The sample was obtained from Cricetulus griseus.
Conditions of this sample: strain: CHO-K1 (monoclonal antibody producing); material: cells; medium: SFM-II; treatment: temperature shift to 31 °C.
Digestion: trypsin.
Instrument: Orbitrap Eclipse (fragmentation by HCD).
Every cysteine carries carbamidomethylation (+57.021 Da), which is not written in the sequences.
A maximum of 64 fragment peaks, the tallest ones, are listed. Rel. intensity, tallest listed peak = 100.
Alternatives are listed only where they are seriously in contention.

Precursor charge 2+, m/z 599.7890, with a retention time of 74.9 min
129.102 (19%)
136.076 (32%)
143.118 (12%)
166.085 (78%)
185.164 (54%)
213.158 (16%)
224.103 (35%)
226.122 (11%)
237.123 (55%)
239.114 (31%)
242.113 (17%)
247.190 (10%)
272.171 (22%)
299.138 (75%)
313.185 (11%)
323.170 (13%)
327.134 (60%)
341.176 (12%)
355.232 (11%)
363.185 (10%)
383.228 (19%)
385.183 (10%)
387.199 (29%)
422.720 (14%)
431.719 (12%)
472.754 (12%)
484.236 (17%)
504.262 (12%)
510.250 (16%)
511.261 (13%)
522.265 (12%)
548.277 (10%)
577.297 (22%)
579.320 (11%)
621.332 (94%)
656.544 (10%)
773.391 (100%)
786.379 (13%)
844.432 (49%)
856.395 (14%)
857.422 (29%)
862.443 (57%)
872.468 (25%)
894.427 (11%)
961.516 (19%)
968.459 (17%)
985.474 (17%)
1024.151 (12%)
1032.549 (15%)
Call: YYVPQFEPR
Probability correct: 0.85
Alternative assignments: something unlisted (prob. 0.15)
Chemical formula: C58H79N13O15; Mass error: -15.3 ppm; Bond coverage: 4 of 8; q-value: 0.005; Neutral mass: 1197.563 Da
Peak labels: y2 = 272.171 | y4 = 548.277 | y6 = 773.391 | y6++ = 387.199 | y7 = 872.468 | b2 = 327.134 | a2 = 299.138 | immonium Y = 136.076